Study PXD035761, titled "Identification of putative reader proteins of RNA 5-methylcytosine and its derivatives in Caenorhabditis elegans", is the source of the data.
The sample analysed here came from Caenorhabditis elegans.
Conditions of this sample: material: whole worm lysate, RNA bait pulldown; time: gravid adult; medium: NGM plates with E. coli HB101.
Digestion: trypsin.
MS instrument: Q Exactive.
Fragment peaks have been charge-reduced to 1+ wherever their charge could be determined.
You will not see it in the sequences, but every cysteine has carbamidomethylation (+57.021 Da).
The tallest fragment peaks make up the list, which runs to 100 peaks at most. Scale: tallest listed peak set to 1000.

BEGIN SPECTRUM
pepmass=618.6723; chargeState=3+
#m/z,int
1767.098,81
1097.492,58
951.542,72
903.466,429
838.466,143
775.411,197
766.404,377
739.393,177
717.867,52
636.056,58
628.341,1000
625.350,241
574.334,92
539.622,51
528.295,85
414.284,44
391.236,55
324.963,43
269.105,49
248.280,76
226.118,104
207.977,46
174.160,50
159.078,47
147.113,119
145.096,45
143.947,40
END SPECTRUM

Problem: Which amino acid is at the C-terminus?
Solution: Lysine [K].

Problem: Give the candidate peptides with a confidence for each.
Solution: RVLSGDFQIVNPHMLK
Reliability: 99%
Competing matches: nothing close

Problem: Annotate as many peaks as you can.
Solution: 628.34 b6, 903.47 b8, 625.35 y5, 775.41 b7, 739.39 y6, 838.47 y7, 147.11 y1, 528.30 y4, 951.54 y8, 391.24 y3, 269.11 int(HM)

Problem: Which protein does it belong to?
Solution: Ribonucleoside-diphosphate reductase large subunit (rnr-1, Q03604), residues 634 to 649.

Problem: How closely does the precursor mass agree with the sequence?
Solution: The error is -1.7 ppm relative to the theoretical m/z of 618.6733.

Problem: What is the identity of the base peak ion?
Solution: Assignment for m/z 628.341: b6, i.e. the first 6 residues (RVLSGD), charge 1+.

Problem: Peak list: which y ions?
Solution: y1, y3, y4, y5, y6, y7 and y8.